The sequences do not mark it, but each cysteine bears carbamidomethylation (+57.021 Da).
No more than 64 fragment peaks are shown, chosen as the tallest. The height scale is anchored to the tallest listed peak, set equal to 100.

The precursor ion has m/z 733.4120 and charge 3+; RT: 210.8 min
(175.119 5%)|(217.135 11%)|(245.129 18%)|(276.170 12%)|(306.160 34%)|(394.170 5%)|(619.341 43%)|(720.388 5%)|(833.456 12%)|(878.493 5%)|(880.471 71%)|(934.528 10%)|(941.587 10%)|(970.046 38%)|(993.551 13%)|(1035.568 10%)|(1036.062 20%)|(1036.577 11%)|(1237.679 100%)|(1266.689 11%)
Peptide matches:
1) KMALELFKPFIFGKLEMR, very high, 99%
Modified residues: none
Formula: C105H168N24O23S2
Calculated mass: 2197.2156 Da
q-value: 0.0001
Source protein: DNA-directed RNA polymerase subunit beta' (rpoC, Q88QP1)
Neutral mass: 2197.214 Da
Stretches of unproven order: L4-F7, P9-F10, F12-E16
Identified fragments: {"y1": 175.119, "internal PF-CO": 217.135, "internal PF": 245.129, "internal FK": 276.170, "y2": 306.160, "y10(2+)": 619.341, "b7": 833.456, "y7": 880.471, "y15(2+)": 934.528, "y16(2+)": 970.046, "y8": 993.551, "y17(2+)": 1035.568, "y17(2+) 13C": 1036.062, "y10": 1237.679}

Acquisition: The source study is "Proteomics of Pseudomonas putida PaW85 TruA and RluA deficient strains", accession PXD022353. The sample under study is from Pseudomonas putida KT2440. The digestion used trypsin. Acquired on LTQ Orbitrap XL.